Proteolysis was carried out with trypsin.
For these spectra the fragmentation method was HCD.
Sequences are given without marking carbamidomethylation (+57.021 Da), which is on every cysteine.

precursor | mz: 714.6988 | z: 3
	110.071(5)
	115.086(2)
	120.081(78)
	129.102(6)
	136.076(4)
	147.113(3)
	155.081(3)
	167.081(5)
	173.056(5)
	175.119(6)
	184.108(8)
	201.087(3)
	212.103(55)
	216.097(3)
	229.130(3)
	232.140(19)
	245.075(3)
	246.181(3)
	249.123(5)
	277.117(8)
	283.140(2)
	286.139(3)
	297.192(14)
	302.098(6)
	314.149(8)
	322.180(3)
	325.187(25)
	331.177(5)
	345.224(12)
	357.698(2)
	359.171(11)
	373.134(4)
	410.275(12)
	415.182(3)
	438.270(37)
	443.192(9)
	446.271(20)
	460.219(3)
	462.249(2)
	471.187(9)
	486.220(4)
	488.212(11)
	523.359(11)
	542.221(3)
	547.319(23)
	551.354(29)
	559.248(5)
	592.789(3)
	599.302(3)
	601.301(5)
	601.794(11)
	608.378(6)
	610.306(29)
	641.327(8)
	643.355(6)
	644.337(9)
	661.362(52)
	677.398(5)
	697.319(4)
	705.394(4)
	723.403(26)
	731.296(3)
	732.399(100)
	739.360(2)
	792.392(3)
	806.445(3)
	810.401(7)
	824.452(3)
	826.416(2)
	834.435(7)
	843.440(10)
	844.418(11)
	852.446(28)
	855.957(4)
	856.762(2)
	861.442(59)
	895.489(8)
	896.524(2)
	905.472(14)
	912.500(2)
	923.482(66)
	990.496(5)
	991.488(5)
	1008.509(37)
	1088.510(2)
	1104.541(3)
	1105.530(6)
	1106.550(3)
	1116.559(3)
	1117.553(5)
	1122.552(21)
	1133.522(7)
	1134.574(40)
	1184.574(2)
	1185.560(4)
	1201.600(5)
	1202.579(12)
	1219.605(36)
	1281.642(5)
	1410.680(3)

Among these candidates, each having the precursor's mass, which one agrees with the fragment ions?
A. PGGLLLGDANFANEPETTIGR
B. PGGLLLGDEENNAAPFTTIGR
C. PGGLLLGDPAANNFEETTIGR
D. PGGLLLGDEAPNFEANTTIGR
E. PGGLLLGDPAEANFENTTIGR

D (PGGLLLGDEAPNFEANTTIGR). b and y ions matched in the spectrum: 12 for A, 13 for B, 12 for C, 24 for D and 14 for E.

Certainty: almost certain
Matched peaks: immonium F (120.081), b2 (155.081), internal GD (173.056), y1 (175.119), a3 (184.108), internal EA (201.087), b3 (212.103), internal NT (216.097), y2 (232.140), internal DE (245.075), internal FE-CO (249.123), internal FE (277.117), internal APN (283.140), internal LGD (286.139), a4 (297.192), internal GDE (302.098), y6-H2O²⁺ (322.180), b4 (325.187), y3 (345.224), y7-H2O²⁺ (357.698), internal PNF (359.171), internal GDEA (373.134), a5 (410.275), internal LGDE (415.182), b5 (438.270), y4 (446.271), internal PNFE (488.212), a6 (523.359), y5 (547.319), b6 (551.354), internal PNFEA (559.248), y11-H2O²⁺ (601.301), y11-NH3²⁺ (601.794), b7 (608.378), y11²⁺ (610.306), y6-H2O (643.355), y6-NH3 (644.337), y6 (661.362), b8-H2O (705.394), b8 (723.403), y7 (732.399), a9 (824.452), b9-H2O (834.435), y8-NH3 (844.418), b9 (852.446), y8 (861.442), a10 (895.489), b10-H2O (905.472), b10 (923.482), y9-H2O (990.496), y9-NH3 (991.488), y9 (1008.509), y10-H2O (1104.541), y10-NH3 (1105.530), b12-H2O (1116.559), b12-NH3 (1117.553), y10 (1122.552), b12 (1134.574), y11-H2O (1201.600), y11-NH3 (1202.579), y11 (1219.605), b13 (1281.642), b14 (1410.680)